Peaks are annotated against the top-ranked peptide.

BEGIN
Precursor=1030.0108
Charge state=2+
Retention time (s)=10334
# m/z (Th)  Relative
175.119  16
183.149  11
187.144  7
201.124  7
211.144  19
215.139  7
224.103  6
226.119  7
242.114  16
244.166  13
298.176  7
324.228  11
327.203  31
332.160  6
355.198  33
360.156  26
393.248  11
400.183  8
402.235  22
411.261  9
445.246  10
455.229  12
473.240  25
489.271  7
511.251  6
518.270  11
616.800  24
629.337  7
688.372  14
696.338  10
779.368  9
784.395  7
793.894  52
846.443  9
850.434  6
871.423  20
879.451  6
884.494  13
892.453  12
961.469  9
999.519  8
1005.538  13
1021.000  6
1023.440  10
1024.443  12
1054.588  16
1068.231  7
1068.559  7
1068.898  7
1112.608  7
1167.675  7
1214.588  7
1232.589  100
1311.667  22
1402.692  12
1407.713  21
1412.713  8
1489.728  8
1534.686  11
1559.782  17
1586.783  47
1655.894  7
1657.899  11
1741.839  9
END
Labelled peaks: y2 = 244.166, y5 = 489.271, y8 = 784.395, y12 = 1232.589, y12²⁺ = 616.800, y14 = 1402.692, y15 = 1489.728, y16 = 1586.783, y16²⁺ = 793.894, y17²⁺ = 850.434, b3 = 360.156, b4 = 473.240, y12-H2O = 1214.588, y18-NH3²⁺ = 892.453, b4-H2O = 455.229, b7-H2O = 696.338, a3 = 332.160, a4 = 445.246, precursor-H2O²⁺ = 1021.000, int(LP-CO) = 183.149, int(TL-CO) = 187.144, int(LP) = 211.144, int(TL) = 215.139, int(PSG-H2O) = 224.103, int(PSG) = 242.114, int(LPS) = 298.176, int(LPSG) = 355.198
Proposed sequence: [Gln->pyro-Glu]-QFTLPSGLPSYTHSAGTSPK (0.90)
PTMs: cyclisation to pyroglutamate on the N-terminus | Monoisotopic mass: 2058.0058 Da | Source protein: ArfGAP with SH3 domain, ANK repeat and PH domain-containing protein (Asap, A1Z7A6) | Species: Drosophila melanogaster | Measured neutral mass: 2058.007 Da

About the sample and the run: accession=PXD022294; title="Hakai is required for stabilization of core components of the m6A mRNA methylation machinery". The sample material stems from Drosophila melanogaster. Sample details: strain: S2R+; material: cells; genotype: control knockdown (lacZ dsRNA). Digestion protease: trypsin. Measured on Q Exactive Plus (HCD).